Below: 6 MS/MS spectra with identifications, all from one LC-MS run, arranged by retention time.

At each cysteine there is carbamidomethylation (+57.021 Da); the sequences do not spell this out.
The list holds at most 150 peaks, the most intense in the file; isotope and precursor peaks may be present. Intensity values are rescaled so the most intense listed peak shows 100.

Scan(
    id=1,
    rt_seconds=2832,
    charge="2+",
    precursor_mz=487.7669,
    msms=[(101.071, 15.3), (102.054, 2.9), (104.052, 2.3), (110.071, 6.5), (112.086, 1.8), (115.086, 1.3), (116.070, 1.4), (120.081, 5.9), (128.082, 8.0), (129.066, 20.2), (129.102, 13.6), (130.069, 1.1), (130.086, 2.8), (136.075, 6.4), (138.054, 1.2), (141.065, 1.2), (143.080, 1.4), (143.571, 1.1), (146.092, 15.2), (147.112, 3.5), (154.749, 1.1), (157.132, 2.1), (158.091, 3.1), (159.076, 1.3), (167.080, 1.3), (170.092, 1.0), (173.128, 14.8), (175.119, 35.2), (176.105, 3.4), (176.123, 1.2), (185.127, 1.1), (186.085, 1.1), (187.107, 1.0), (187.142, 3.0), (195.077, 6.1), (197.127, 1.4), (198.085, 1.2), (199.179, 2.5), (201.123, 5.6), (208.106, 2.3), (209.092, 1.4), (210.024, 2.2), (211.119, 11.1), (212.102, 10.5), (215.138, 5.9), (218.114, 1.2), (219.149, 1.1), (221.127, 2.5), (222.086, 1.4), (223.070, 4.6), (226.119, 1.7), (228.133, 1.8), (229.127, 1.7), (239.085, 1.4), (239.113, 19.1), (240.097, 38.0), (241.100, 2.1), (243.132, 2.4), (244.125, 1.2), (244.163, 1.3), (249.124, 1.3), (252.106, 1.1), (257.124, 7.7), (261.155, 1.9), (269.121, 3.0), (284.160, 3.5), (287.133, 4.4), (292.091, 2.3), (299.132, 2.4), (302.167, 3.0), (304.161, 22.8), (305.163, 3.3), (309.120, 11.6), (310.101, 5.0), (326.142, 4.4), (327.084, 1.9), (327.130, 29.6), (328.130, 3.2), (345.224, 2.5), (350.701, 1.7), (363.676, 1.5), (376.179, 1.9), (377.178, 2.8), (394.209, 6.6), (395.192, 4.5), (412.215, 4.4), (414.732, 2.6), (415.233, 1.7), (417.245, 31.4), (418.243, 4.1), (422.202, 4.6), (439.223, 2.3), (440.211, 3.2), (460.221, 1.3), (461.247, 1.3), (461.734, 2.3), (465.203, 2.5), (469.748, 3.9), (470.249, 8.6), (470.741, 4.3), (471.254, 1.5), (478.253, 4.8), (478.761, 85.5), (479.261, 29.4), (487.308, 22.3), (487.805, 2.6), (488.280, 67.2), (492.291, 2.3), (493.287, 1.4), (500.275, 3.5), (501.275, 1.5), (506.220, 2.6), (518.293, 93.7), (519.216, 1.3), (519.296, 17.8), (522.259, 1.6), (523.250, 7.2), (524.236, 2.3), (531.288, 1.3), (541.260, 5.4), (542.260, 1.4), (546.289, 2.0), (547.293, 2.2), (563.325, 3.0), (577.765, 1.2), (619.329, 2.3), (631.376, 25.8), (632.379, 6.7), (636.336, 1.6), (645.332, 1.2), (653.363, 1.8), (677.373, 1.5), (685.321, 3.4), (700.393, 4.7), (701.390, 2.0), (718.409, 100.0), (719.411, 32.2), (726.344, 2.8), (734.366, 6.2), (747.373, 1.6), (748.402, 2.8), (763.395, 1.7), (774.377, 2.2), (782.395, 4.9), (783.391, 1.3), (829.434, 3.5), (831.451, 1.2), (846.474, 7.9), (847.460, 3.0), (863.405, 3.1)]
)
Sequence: QQSLTIER (very strong, 99%)
Modified residues: none | Formula: C40H71N13O15 | Residues whose order the peaks leave open: none
Interpreted peaks: 101.07: a1, 102.05: imm(E), 112.09: imm(R-NH3), 158.09: y1-NH3, 173.13: int SL-CO, 175.12: y1, 176.12: y1 13C, 187.14: int LT-CO, 197.13: int LT-H2O, 201.12: int SL, 215.14: int LT, 229.13: a2, 239.11: b2-H2O, 240.10: b2-NH3, 241.10: b2-NH3 13C, 243.13: int IE, 257.12: b2, 287.13: y2-NH3, 304.16: y2, 305.16: y2 13C, 326.14: b3-H2O, 327.13: b3-NH3, 328.13: b3-NH3 13C, 350.70: y6-H2O 2+, 414.73: y7-H2O 2+, 415.23: y7-H2O 2+ 13C, 417.25: y3, 440.21: b4-NH3, 478.76: p-H2O 2+, 479.26: p-H2O 2+ 13C, 518.29: y4, 519.30: y4 13C, 541.26: b5-NH3, 542.26: b5-NH3 13C, 631.38: y5, 632.38: y5 13C, 653.36: b6-H2O, 700.39: y6-H2O, 718.41: y6, 719.41: y6 13C, 829.43: y7-NH3, 846.47: y7

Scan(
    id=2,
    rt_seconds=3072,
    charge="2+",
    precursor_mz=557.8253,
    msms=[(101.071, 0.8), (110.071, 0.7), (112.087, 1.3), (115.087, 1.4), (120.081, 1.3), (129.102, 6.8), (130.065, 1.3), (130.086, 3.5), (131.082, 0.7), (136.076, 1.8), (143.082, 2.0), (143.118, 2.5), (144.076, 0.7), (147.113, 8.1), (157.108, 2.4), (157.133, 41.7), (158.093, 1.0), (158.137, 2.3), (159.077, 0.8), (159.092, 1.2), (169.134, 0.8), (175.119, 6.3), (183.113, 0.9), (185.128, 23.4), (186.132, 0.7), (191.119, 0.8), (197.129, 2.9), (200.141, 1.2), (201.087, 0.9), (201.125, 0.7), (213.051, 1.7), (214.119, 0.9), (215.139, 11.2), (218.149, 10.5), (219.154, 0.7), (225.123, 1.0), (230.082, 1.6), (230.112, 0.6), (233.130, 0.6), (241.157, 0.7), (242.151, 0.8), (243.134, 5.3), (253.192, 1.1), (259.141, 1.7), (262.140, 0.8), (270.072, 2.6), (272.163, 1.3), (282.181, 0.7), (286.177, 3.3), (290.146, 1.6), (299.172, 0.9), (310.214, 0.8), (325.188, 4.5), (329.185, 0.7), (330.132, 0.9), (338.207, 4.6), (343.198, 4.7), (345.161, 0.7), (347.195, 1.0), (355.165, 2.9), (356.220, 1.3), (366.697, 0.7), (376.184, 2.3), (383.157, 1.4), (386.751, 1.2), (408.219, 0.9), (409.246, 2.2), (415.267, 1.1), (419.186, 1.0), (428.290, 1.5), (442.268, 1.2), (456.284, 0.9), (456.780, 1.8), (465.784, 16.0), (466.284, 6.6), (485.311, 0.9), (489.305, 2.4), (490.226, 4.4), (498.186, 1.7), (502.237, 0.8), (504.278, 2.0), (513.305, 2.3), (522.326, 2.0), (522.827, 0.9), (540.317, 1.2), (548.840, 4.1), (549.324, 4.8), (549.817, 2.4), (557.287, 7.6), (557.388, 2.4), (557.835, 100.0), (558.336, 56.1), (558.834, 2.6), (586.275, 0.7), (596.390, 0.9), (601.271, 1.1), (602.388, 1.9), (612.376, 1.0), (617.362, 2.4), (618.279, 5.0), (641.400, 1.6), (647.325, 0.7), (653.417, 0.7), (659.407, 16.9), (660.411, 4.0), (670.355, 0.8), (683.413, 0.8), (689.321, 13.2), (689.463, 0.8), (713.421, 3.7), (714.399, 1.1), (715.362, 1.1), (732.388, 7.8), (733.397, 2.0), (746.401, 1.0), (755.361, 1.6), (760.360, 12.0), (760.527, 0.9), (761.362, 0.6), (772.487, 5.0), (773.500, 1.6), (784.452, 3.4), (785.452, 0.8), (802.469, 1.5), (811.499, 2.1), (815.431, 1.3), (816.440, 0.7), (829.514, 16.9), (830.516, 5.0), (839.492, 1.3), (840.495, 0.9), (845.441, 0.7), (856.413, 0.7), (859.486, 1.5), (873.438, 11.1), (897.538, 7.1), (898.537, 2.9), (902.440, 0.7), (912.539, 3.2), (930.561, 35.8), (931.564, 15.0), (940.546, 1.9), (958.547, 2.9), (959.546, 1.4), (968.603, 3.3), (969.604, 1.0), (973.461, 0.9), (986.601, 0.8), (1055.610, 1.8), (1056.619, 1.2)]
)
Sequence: RVIVQGWTR (strong, 90%)
Modified residues: none | Formula: C50H83N17O12 | Residues whose order the peaks leave open: none
Interpreted peaks: 101.07: imm(Q), 112.09: imm(R-NH3), 157.11: y1-H2O, 158.09: y1-NH3, 159.09: imm(W), 175.12: y1, 259.14: y2-NH3, 502.24: y4-NH3, 549.32: p-NH3 2+, 596.39: b5, 647.33: y5, 653.42: b6, 746.40: y6, 811.50: a7, 839.49: b7, 840.50: b7 13C, 859.49: y7, 940.55: b8, 958.55: y8, 959.55: y8 13C
Apparently also in the isolation window: EILAAQAEDR/2 at m/z 558.29, with 243.13: b2, 290.15: y2, 356.22: b3, 490.23: y4, 689.32: y6, 760.36: y7

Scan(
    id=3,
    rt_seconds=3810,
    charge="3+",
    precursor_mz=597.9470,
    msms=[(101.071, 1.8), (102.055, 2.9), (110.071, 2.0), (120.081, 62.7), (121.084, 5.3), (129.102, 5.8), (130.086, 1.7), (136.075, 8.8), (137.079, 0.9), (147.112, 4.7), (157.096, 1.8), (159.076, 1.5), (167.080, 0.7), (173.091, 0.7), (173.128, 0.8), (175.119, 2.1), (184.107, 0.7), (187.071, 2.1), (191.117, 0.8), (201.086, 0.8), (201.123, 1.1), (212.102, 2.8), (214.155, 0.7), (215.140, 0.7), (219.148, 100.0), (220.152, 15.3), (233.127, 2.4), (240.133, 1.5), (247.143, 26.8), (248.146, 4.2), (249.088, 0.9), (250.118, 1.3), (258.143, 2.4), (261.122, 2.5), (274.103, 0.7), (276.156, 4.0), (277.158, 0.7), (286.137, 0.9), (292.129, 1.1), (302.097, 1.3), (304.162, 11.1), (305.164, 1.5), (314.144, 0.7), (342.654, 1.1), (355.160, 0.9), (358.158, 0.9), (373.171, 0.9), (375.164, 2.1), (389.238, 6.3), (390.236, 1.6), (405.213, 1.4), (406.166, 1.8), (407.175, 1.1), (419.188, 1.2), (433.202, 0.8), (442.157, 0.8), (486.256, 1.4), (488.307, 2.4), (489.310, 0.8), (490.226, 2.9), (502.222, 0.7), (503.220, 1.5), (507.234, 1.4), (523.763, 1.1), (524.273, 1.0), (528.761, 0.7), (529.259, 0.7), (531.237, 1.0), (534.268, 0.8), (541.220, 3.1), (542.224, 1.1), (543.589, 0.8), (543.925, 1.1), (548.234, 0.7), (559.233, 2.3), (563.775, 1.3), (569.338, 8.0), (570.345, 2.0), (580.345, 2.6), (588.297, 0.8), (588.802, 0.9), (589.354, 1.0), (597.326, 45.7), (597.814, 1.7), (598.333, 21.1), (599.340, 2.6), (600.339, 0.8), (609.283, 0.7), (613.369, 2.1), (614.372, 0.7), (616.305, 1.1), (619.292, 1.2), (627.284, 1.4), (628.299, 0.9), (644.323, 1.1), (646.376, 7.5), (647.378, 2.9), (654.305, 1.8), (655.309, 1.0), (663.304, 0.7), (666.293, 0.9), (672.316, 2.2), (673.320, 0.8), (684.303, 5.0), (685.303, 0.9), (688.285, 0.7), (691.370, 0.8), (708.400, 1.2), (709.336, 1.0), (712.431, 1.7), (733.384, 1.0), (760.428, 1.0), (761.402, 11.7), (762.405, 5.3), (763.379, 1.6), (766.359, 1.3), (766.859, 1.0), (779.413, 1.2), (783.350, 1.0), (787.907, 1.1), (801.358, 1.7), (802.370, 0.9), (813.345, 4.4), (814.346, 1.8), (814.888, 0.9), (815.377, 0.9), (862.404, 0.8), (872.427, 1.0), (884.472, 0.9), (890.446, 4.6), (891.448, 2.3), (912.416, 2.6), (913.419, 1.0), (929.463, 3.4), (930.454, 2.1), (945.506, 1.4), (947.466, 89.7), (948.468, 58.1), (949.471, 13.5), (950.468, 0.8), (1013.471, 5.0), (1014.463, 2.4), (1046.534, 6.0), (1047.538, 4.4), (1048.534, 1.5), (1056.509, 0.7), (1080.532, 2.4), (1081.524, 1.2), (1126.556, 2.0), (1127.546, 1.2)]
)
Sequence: YPNYQITVEGHADER (strong, 90%)
Modified residues: none | Formula: C78H114N22O27 | Residues whose order the peaks leave open: Y4-Q5
Interpreted peaks: 101.07: imm(Q), 102.06: imm(E), 110.07: imm(H), 136.08: imm(Y), 137.08: imm(Y) 13C, 175.12: y1, 233.13: a2, 261.12: b2, 304.16: y2, 305.16: y2 13C, 314.14: y5 2+, 342.65: y6 2+, 375.16: b3, 407.18: y7 2+, 419.19: y3, 490.23: y4, 507.23: y9 2+, 543.59: y14 3+, 543.93: y14 3+ 13C, 563.78: y10 2+, 619.29: y11-NH3 2+, 627.28: y5, 666.29: b5, 684.30: y6, 685.30: y6 13C, 709.34: y12 2+, 766.36: y13 2+, 766.86: y13 2+ 13C, 813.35: y7, 814.35: y7 13C, 814.89: y14 2+, 862.40: b7-H2O, 912.42: y8, 913.42: y8 13C, 1013.47: y9, 1126.56: y10
Apparently also in the isolation window: FVGEDGTVIEK/2 at m/z 597.31, with 147.11: y1, 247.14: b2, 276.16: y2, 389.24: y3, 488.31: y4, 548.23: b5, 589.35: y5, 646.38: y6, 761.40: y7, 890.45: y8, 947.47: y9, 1046.53: y10

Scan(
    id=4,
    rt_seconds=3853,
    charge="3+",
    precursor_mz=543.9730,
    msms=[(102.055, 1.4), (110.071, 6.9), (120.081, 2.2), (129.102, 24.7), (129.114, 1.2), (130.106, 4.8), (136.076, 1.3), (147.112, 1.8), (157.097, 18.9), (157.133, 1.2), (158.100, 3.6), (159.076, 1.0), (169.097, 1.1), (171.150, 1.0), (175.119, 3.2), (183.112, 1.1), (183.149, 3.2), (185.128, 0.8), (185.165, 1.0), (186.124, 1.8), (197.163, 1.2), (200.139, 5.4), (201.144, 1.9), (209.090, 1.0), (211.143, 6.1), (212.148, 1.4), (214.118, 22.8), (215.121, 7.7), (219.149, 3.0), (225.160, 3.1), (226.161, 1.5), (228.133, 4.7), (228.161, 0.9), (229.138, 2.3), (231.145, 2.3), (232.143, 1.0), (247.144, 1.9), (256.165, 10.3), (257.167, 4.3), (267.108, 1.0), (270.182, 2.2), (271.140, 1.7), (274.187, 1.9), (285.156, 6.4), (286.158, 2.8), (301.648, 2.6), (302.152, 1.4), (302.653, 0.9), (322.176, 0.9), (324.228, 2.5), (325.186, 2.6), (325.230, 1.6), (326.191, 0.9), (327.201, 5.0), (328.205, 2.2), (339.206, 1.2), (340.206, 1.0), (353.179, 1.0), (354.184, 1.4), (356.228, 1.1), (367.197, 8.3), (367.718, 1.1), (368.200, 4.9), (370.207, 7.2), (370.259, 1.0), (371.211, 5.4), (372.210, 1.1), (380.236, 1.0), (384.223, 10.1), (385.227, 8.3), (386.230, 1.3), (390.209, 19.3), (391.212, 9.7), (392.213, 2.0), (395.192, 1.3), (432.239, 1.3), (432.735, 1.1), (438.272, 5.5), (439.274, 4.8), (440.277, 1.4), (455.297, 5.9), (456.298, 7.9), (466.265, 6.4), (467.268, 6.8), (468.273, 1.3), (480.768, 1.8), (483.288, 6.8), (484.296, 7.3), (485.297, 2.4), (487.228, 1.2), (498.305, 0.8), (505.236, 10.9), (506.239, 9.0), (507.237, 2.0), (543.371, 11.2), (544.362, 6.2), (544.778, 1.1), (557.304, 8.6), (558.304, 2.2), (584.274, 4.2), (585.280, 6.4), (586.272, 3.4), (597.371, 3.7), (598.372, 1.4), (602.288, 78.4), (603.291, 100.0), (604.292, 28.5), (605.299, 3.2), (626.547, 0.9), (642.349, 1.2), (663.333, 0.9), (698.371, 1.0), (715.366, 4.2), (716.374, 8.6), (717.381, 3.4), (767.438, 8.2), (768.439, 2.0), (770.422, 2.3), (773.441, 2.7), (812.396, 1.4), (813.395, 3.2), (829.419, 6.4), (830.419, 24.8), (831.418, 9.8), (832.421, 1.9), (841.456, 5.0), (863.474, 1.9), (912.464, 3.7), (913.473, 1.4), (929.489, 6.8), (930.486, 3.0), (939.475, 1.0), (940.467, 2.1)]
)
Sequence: IRDLVHEPLPGEVR (strong, 90%)
Modified residues: none | Formula: C72H120N22O21 | Residues whose order the peaks leave open: I1-L4, P10-E12
Interpreted peaks: 102.06: imm(E), 110.07: imm(H), 129.11: imm(R), 175.12: y1, 274.19: y2, 367.72: b6 2+, 384.22: y7 2+, 432.24: b7 2+, 480.77: b8 2+, 498.31: b4, 557.30: y5, 558.30: y5 13C, 597.37: b5, 598.37: b5 13C, 767.44: y7, 768.44: y7 13C, 863.47: b7

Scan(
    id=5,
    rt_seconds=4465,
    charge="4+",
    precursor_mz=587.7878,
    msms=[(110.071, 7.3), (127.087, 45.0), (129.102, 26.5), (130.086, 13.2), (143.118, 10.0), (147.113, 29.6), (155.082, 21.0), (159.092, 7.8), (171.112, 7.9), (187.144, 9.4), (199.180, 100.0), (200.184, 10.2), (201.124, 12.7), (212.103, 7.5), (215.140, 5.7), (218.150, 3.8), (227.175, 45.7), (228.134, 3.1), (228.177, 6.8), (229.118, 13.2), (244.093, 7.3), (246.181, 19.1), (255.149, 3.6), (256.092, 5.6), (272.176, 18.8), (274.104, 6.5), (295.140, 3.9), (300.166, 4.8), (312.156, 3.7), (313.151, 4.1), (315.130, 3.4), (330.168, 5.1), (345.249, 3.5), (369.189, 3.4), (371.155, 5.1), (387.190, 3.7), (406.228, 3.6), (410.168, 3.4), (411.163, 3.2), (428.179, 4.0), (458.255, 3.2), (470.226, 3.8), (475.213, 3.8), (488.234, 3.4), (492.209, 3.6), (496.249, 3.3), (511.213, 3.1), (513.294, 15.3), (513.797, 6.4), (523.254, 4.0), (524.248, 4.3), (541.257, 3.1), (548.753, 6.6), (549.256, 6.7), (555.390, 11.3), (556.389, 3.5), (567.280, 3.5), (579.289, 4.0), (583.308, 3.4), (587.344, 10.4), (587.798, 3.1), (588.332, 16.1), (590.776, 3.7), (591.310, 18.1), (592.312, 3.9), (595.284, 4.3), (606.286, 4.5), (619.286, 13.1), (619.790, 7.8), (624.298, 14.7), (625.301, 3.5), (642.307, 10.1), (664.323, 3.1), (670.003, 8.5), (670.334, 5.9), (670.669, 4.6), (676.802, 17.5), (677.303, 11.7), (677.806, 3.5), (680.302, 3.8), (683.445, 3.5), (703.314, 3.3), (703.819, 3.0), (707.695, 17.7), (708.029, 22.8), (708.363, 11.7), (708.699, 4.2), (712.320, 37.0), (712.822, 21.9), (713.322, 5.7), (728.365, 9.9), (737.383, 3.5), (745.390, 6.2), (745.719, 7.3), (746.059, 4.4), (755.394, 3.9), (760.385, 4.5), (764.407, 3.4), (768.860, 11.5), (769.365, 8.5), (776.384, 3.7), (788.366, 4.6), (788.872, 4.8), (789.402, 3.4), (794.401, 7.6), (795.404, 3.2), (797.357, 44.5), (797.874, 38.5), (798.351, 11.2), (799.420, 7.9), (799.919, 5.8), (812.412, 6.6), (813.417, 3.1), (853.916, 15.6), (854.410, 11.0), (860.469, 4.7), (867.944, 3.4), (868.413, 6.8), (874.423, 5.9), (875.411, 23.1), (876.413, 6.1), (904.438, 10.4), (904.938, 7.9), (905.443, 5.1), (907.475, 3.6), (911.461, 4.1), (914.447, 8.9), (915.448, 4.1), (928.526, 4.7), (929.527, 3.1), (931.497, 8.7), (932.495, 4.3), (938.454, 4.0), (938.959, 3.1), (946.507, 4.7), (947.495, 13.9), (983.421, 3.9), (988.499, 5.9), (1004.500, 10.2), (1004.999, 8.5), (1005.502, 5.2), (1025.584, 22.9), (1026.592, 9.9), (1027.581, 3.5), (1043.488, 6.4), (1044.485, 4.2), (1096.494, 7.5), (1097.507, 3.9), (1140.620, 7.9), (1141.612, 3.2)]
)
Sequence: GPGTDLTIGLADGHEWHGGASTAK (very strong, 99%)
Modified residues: none | Formula: C101H154N30O35 | Residues whose order the peaks leave open: G1-P2, G18-A20, S21-T22
Interpreted peaks: 110.07: imm(H), 127.09: a2, 129.10: y1-H2O, 130.09: y1-NH3, 147.11: y1, 155.08: b2, 159.09: imm(W), 201.12: y2-NH3, 212.10: b3, 218.15: y2, 244.09: int ADG, 256.09: int GTD-H2O, 274.10: int GTD, 295.14: b4-H2O, 312.16: int TDL-H2O, 313.15: b4, 330.17: int TDL, 371.16: int PGTD, 406.23: y4, 410.17: b5-H2O, 428.18: b5, 475.21: y14 3+, 523.25: b6-H2O, 541.26: b6, 590.78: y11 2+, 591.31: y7, 592.31: y7 13C, 619.29: y12 2+, 619.79: y12 2+ 13C, 624.30: b7-H2O, 625.30: b7-H2O 13C, 642.31: b7, 676.80: y13 2+, 677.30: y13 2+ 13C, 677.81: y13 2+ 13C2, 703.31: y14-H2O 2+, 703.82: y14-H2O 2+ 13C, 712.32: y14 2+, 712.82: y14 2+ 13C, 713.32: y14 2+ 13C2, 728.37: y8, 737.38: b8-H2O, 755.39: b8, 768.86: y15 2+, 769.37: y15 2+ 13C, 788.37: y16-H2O 2+, 788.87: y16-H2O 2+ 13C, 794.40: b9-H2O, 795.40: b9-H2O 13C, 812.41: b9, 813.42: b9 13C, 853.92: y17 2+, 904.44: y18 2+, 904.94: y18 2+ 13C, 905.44: y18 2+ 13C2, 907.48: b10-H2O, 914.45: y9, 915.45: y9 13C, 1043.49: y10, 1044.49: y10 13C
Apparently also in the isolation window: ILIDASHANSGKDPMNQPLVVK/4 at m/z 587.57, with 227.18: b2, 246.18: y2, 345.25: y3, 683.45: y6, 928.53: y8, 1025.58: y9

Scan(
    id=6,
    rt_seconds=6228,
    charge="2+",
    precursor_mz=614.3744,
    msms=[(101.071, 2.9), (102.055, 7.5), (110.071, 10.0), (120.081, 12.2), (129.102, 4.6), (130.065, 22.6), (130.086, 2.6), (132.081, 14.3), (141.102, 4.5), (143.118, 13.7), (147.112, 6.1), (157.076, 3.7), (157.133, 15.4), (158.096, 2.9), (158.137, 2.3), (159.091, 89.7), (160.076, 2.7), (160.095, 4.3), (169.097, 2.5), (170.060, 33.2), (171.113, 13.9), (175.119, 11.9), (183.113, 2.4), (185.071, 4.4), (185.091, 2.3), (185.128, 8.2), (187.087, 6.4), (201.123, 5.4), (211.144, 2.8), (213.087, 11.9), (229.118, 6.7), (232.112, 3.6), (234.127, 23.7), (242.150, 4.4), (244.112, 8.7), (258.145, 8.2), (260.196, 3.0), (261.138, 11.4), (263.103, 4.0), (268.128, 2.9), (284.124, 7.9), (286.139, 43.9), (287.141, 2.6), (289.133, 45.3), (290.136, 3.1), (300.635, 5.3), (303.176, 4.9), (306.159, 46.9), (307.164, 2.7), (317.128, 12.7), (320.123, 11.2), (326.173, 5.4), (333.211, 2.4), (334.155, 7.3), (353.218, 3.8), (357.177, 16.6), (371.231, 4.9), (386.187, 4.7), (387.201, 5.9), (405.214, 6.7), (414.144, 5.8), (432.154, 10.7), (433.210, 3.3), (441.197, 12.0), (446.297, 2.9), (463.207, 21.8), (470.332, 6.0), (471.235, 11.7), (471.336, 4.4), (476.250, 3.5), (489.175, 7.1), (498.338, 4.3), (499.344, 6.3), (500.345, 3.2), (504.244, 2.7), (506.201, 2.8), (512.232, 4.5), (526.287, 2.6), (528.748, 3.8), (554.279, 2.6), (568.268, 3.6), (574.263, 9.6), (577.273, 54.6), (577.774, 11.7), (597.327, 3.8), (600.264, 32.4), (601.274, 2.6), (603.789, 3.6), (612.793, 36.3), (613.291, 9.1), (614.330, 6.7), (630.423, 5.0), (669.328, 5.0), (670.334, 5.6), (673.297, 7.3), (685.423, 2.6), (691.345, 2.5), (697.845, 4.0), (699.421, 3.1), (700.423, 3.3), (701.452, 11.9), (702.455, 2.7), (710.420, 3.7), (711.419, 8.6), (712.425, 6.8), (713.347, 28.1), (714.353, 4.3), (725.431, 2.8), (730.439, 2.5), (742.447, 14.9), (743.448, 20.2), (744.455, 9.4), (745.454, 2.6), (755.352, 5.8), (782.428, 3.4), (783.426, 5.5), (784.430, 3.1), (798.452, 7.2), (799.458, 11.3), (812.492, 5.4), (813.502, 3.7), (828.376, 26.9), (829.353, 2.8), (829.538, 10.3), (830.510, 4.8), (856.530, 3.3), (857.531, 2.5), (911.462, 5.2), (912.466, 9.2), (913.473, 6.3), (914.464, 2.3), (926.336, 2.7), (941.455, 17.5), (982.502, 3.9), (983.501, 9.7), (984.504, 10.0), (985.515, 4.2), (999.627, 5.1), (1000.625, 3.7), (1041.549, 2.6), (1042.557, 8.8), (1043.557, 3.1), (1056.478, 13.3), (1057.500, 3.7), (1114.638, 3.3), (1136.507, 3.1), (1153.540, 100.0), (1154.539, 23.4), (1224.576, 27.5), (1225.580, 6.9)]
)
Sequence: LDGLQAAILSVK (strong, 90%)
Modified residues: none | Formula: C55H98N14O17 | Residues whose order the peaks leave open: L4-Q5, A7-I8, S10-V11
Interpreted peaks: 101.07: imm(Q), 129.10: y1-H2O, 130.09: y1-NH3, 147.11: y1, 201.12: a2, 229.12: b2, 258.15: a3, 268.13: b3-H2O, 286.14: b3, 287.14: b3 13C, 333.21: y3, 446.30: y4, 630.42: y6, 701.45: y7, 702.46: y7 13C, 782.43: b8, 812.49: y8-NH3, 813.50: y8-NH3 13C, 999.63: y10, 1000.63: y10 13C, 1114.64: y11
Apparently also in the isolation window: WFDGIAPDLDLHCQR/3 at m/z 614.96, with 175.12: y1, 303.18: y2, 334.16: b2, 463.21: y3, 506.20: b4, 600.26: y4, 713.35: y5, 828.38: y6, 941.46: y7, 1153.54: y9, 1224.58: y10

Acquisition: Proteins were digested with trypsin. Fragmentation: HCD; instrument: Orbitrap Exploris 480.